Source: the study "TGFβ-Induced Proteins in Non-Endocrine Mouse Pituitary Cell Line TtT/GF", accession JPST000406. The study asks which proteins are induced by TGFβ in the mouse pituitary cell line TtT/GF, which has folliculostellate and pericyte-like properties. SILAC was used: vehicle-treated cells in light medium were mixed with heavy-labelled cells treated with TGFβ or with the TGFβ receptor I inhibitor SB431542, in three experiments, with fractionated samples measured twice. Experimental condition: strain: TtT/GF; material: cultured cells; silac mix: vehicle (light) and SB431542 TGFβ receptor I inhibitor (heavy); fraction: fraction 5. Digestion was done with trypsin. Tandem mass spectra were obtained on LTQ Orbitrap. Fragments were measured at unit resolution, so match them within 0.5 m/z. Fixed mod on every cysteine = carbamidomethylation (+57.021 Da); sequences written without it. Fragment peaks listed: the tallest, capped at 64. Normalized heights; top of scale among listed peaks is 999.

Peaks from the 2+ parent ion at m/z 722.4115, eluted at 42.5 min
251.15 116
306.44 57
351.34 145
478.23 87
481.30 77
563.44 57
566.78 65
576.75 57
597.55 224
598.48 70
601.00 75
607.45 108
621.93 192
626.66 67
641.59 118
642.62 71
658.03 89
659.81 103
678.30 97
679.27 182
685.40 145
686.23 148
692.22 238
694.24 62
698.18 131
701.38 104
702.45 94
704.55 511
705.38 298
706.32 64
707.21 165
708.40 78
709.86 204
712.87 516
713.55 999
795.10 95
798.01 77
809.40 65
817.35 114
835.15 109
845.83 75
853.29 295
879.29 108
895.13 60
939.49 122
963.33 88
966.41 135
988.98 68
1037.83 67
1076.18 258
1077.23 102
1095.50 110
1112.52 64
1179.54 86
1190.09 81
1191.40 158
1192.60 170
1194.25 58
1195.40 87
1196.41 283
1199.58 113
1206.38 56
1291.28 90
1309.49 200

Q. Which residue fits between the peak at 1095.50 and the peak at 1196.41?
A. Gap of 100.91 observed, consistent with residue mass 101.05 for threonine (T).

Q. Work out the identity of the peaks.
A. y4 at 481.30, y7 +ENE at 853.29, y8 +L at 966.41, y9 +E at 1095.50, y10 +T at 1196.41, y11 +L at 1309.49, b4 at 478.23, b8 at 963.33, y6-17 at 707.21, b7-17 at 817.35, a6 at 692.22, precursor-18(2+) at 713.55, y6-17 M+1 at 708.40

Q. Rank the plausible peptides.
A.
#1 K(+6.02)LTELENELNTK(+6.02) (0.99)